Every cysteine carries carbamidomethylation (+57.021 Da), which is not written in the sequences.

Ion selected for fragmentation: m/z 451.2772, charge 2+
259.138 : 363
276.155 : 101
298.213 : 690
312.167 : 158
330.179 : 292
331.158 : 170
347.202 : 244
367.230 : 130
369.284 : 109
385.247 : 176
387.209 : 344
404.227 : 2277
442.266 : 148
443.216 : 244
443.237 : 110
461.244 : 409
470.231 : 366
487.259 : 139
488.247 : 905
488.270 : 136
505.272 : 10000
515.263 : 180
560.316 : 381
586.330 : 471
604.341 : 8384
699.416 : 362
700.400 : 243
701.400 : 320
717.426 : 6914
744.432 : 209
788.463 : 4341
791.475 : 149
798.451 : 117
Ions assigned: y2-NH3 259.138; b3 298.213; y3-NH3 330.179; internal TGAT 331.158; y3 347.202; internal ALVT 385.247; y4 404.227; y5-H2O 487.259; y5-NH3 488.247; y5 505.272; y6-H2O 586.330; y6 604.341; y7-H2O 699.416; y7-NH3 700.400; y7 717.426; y8 788.463
Peptide candidates:
1. IALVTGATR: very high
Modifications: none | Chemical formula: C39H72N12O12 | Monoisotopic mass: 900.5393 Da | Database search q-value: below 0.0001 | Organism: Caulobacter vibrioides | Neutral mass: 900.540 Da | Residues whose order the peaks leave open: A7-R9

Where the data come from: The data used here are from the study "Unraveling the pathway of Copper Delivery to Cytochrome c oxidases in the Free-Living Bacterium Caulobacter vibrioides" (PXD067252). Sample source (organism): Caulobacter vibrioides NA1000. Enzyme used for proteolysis: trypsin. The spectra were recorded on timsTOF Pro.